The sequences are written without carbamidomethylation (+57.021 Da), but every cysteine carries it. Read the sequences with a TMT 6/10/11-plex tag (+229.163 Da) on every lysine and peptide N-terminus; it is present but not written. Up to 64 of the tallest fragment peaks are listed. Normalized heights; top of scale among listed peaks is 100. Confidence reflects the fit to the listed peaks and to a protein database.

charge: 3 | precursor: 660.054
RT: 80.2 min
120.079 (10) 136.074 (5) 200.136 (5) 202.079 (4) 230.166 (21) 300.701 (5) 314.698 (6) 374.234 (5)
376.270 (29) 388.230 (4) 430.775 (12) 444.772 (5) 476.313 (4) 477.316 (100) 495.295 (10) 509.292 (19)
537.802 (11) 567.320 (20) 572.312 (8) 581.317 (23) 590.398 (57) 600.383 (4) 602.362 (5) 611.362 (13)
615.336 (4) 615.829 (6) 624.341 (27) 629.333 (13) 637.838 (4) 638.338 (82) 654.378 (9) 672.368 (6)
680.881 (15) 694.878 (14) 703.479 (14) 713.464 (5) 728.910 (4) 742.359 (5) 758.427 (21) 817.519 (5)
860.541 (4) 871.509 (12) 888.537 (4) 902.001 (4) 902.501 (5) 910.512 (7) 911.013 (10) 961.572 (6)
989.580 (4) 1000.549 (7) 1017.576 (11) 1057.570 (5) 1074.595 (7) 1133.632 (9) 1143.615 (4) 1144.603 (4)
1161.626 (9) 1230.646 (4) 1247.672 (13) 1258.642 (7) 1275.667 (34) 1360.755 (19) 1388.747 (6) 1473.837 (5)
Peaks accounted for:
y1: 376.27
y2: 477.32
y3: 590.40
y4: 703.48
y5: 817.52
y7: 961.57
b3²⁺: 314.70
b4²⁺: 388.23
b5: 888.54
b5²⁺: 444.77
b6: 1017.58
b6²⁺: 509.29
b7: 1074.60
b7²⁺: 537.80
b8: 1161.63
b8²⁺: 581.32
b9: 1275.67
b9²⁺: 638.34
b10: 1388.75
b10²⁺: 694.88
b3-NH3: 611.36
b4-NH3: 758.43
b5-NH3: 871.51
b6-NH3: 1000.55
b7-NH3: 1057.57
b8-H2O: 1143.62
b8-NH3: 1144.60
b8-H2O²⁺: 572.31
b9-NH3: 1258.64
b9-H2O²⁺: 629.33
a5: 860.54
a8: 1133.63
a9: 1247.67
a10: 1360.76
precursor-NH3³⁺: 654.38
precursor²⁺: 989.58
int(SN): 202.08
Imm-F: 120.08
cleaved tag: 230.17
Top hit: LREFLEGSNLITK [99%]
Modifications: only the fixed ones | Elemental formula: C84[13C]8H154N20[15N]2O25 | Calculated mass: 1977.1665 Da | Intensity explained: 78% | Cleavages seen: 10 of 12 | Source protein: SLIT-ROBO Rho GTPase-activating protein 1 (Srgap1, Q91Z69) | Residues: 443-455 | Precursor neutral mass: 1977.140 Da

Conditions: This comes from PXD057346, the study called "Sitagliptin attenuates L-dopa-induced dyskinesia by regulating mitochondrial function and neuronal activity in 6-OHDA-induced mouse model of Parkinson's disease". Organism: Mus musculus. Sample details: run type: fraction series; material: striatum; mixed conditions: vehicle + L-dopa and sitagliptin + L-dopa; fraction: fraction 03. Digested with trypsin. The instrument was Orbitrap Exploris 240, and the fragmentation method was HCD.